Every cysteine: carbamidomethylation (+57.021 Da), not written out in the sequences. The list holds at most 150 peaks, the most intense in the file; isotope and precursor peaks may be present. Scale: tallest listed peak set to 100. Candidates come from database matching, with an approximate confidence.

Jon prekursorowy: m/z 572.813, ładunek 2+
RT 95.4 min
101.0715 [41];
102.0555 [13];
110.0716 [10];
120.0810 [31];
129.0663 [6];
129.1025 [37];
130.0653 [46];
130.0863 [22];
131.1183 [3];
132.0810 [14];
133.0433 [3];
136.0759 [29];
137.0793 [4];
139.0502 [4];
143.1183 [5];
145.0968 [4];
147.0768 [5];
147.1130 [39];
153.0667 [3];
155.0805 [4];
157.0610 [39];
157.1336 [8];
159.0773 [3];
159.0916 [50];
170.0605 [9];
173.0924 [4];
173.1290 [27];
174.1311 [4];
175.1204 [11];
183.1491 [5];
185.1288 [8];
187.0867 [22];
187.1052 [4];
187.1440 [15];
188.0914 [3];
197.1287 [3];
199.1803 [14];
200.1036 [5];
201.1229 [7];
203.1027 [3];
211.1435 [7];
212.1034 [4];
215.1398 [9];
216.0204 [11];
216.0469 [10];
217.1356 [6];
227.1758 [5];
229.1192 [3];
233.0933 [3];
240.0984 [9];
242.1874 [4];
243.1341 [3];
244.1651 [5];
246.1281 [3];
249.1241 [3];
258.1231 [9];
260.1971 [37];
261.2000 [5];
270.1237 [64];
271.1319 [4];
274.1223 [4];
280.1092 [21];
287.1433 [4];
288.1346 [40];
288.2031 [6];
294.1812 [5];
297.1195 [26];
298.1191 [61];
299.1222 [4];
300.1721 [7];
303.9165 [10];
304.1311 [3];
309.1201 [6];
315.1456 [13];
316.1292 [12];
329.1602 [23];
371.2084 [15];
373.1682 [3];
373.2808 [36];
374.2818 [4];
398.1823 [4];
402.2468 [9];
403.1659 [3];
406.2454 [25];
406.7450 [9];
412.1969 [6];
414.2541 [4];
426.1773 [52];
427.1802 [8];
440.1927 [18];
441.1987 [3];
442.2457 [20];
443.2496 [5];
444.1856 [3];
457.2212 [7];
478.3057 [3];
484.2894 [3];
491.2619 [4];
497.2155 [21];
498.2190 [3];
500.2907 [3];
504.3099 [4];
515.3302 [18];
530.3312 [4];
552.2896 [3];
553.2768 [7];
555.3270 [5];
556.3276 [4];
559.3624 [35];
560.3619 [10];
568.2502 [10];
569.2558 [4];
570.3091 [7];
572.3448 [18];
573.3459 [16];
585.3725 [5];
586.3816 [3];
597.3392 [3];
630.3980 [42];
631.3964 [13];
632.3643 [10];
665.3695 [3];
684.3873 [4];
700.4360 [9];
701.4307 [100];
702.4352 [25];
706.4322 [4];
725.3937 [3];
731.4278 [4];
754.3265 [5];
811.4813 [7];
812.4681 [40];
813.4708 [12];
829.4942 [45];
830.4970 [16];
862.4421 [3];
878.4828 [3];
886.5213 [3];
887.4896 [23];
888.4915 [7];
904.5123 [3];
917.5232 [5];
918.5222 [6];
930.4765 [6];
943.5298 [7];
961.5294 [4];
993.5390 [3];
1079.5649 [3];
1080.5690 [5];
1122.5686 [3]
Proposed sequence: EWQAAWLLK
Confidence: very strong
Other candidates: none
PTMs: none; Molecular formula: C56H81N13O13; Backbone bonds with an ion: 7 of 8; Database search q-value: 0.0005; Protein match: Deoxyribose-phosphate aldolase (Dera, Q91YP3); Residues: 41-49; Protein's organism: Mus musculus; Stretches of unproven order: E1-W2
What each peak is: imm(Q) 101.0715; a1 102.0555; y1-H2O 129.1025; y1-NH3 130.0863; y1 147.1130; imm(W) 159.0916; internal LL-CO 199.1803; internal QA 200.1036; internal LL 227.1758; y2-H2O 242.1874; internal AW 258.1231; y2 260.1971; y2 M+1 261.2000; a2 288.1346; b2-H2O 298.1191; b2-H2O M+1 299.1222; internal WL 300.1721; internal WQ 315.1456; b2 316.1292; internal AAW 329.1602; internal AWL 371.2084; y3 373.2808; y3 M+1 374.2818; b3-H2O 426.1773; b3-H2O M+1 427.1802; internal AAWL 442.2457; internal AAWL M+1 443.2496; b3 444.1856; internal WQAA 457.2212; internal AWLL 484.2894; b4-H2O 497.2155; b4-H2O M+1 498.2190; y4 559.3624; y4 M+1 560.3619; b5-H2O 568.2502; b5-H2O M+1 569.2558; y5 630.3980; y5 M+1 631.3964; y6 701.4307; y6 M+1 702.4352; b6-H2O 754.3265; y7-NH3 812.4681; y7-NH3 M+1 813.4708; y7 829.4942; y7 M+1 830.4970

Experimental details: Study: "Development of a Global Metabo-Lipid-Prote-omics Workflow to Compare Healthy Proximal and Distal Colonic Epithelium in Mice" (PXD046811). Sample source (organism): Mus musculus. Conditions of this sample: genotype: wild type; health: healthy. Enzyme used for proteolysis: trypsin. How were the spectra acquired? On Q Exactive HF-X, using HCD.